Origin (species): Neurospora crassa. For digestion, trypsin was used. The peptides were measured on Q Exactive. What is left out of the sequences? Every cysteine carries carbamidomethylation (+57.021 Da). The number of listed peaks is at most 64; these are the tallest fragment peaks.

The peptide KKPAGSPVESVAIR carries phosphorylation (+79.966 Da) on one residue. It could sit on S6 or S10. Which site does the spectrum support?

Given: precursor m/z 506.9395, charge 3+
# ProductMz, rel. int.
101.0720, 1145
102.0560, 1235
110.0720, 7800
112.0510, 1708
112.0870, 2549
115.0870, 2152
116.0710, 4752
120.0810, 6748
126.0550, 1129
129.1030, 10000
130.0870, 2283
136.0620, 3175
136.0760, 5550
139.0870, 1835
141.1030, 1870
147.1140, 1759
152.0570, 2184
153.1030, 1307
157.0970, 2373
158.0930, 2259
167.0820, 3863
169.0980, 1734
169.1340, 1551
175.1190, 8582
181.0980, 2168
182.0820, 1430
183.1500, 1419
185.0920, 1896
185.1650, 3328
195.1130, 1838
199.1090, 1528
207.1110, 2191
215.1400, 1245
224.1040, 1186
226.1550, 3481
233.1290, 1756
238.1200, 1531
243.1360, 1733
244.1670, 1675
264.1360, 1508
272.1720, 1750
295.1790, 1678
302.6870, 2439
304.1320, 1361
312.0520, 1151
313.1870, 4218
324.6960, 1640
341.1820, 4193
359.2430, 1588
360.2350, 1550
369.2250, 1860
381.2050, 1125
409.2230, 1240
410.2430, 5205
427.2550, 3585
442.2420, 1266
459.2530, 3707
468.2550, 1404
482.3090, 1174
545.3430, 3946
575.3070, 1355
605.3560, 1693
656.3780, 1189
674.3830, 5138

Assigned site S6: KKPAGS(ph)PVESVAIR. What is seen for y5 at 545.3430 and y6 at 674.3830 fits S6 and does not fit S10.

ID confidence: near certain
Assigned peaks: 102.06 is immonium E; 112.09 is immonium R-NH3; 129.10 is b2++; 158.09 is y1-NH3; 175.12 is y1; 324.70 is b7-H3PO4++; 359.24 is y3; 482.31 is b5; 545.34 is y5; 656.38 is y6-H2O; 674.38 is y6